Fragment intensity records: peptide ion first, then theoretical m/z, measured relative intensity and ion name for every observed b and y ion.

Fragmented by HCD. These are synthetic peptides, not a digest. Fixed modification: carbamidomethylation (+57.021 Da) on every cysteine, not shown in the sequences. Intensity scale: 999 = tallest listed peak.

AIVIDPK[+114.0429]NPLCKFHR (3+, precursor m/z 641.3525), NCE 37
> 175.12=240 y1
> 185.13=579 b2
> 284.20=170 b3
> 426.25=30 b7++
> 459.25=150 y3
> 479.26=60 y7++
> 536.28=60 y8++
> 587.34=120 y4
> 588.34=20 b10++
> 657.35=100 y9++
> 705.87=959 y10++
> 747.37=240 y5
> 763.39=100 y11++
> 819.93=50 y12++
> 860.46=90 y6
> 957.51=999 y7
> 1071.55=589 y8
> 1313.69=80 y9
> 1410.74=80 y10

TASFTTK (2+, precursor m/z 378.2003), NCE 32
> 147.11=400 y1
> 173.09=549 b2
> 248.16=649 y2
> 260.12=20 b3
> 349.21=649 y3
> 496.28=250 y4
> 583.31=999 y5
> 654.35=430 y6

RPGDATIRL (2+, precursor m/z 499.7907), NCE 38
> 132.10=111 y1
> 254.16=83 b2
> 288.20=111 y2
> 299.65=55 b6++
> 311.18=55 b3
> 401.29=69 y3
> 421.74=264 y8++
> 426.21=999 b4
> 434.24=597 b8++
> 497.25=180 b5
> 502.33=69 y4
> 573.37=833 y5
> 598.29=708 b6
> 688.40=97 y6
> 711.38=472 b7
> 745.42=333 y7
> 842.47=902 y8

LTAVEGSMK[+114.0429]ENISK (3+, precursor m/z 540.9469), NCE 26
> 147.11=70 y1
> 215.14=330 b2
> 234.14=180 y2
> 347.23=40 y3
> 416.73=40 y6++
> 461.27=100 y4
> 482.25=100 y7++
> 525.77=40 y8++
> 554.28=130 y9++
> 590.31=150 y5
> 618.80=360 y10++
> 668.33=290 y11++
> 703.85=999 y12++
> 754.37=609 y13++
> 832.45=150 y6
> 963.49=60 y7
> 1050.52=40 y8
> 1107.55=230 y9
> 1236.59=140 y10

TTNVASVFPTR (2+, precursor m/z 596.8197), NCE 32
> 175.12=20 y1
> 203.10=110 b2
> 317.15=180 b3
> 373.22=130 y3
> 416.21=90 b4
> 487.25=20 b5
> 520.29=200 y4
> 619.36=130 y5
> 706.39=490 y6
> 777.43=999 y7
> 876.49=200 y8
> 990.54=300 y9

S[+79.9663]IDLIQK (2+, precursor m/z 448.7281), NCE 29
> 147.11=380 y1
> 275.17=190 y2
> 388.26=170 y3
> 501.34=200 y4
> 616.37=999 y5
> 729.45=100 y6

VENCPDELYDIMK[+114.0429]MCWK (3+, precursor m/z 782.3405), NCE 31
> 147.11=150 y1
> 229.12=999 b2
> 333.19=190 y2
> 343.16=190 b3
> 493.22=300 y3
> 499.22=130 y6++
> 503.19=110 b4
> 555.77=60 y7++
> 613.28=40 y8++
> 624.26=509 y4
> 694.81=80 y9++
> 751.35=40 y10++
> 844.31=120 b7
> 866.40=519 y5
> 921.91=609 y13++
> 957.40=110 b8
> 997.44=669 y6
> 1001.93=150 y14++
> 1058.95=50 y15++
> 1110.53=180 y7
> 1120.46=50 b9
> 1225.55=350 y8
> 1235.49=70 b10
> 1388.62=290 y9
> 1501.70=70 y10
> 1842.82=60 y13

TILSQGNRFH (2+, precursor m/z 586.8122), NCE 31
> 156.08=390 y1
> 215.14=749 b2
> 328.22=140 b3
> 423.20=150 y7++
> 479.75=619 y8++
> 630.31=470 y5
> 758.37=300 y6
> 845.40=979 y7
> 958.49=999 y8
> 1017.55=190 b9